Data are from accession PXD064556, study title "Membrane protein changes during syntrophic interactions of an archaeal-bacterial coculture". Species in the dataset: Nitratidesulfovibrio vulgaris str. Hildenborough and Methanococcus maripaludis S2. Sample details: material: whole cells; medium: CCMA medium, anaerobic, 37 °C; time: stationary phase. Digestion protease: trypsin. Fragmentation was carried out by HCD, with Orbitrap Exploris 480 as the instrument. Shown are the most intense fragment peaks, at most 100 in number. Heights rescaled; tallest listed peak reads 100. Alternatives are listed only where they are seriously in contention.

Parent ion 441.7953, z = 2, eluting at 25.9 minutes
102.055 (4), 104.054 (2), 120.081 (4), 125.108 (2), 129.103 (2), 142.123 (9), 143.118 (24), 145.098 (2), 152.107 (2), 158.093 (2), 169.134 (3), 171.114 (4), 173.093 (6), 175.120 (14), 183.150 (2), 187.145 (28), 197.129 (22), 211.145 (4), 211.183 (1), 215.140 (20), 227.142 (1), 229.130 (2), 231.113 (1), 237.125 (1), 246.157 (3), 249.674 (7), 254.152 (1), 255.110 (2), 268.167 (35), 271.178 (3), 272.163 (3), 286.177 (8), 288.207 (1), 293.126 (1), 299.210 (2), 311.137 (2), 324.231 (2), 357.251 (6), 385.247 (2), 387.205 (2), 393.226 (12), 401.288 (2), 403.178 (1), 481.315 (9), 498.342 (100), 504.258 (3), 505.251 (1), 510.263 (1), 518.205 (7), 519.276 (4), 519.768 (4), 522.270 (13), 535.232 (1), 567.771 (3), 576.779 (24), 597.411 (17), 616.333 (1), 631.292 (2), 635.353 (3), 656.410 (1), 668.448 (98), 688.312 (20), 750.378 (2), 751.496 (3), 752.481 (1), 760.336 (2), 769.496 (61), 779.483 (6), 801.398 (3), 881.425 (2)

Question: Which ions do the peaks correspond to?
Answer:
175.120  y1 +R
288.207  y2 +L
401.288  y3 +I
498.342  y4 +P
249.674  y4++
597.411  y5 +V
299.210  y5++
668.448  y6 +A
769.496  y7 +T
215.140  b2 +IT
286.177  b3 +A
385.247  b4 +V
158.093  y1-NH3
271.178  y2-NH3
481.315  y4-NH3
197.129  b2-H2O
268.167  b3-H2O
187.145  a2
357.251  a4
145.098  int(TA-CO)
173.093  int(TA)
183.150  int(PI-CO)
211.145  int(PI)
254.152  int(TAV-H2O)
272.163  int(TAV)
324.231  int(PIL)

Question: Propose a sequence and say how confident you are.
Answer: {"ITAVPILR": "99%"}
Probably mixed in: GIDRMDIEFAR, charge 3, m/z 441.56; its peaks: b2 171.114, y2 246.157, y3 393.226, y4 522.270, y5 635.353, b6 688.312, y6 750.378, b7 801.398, y7 881.425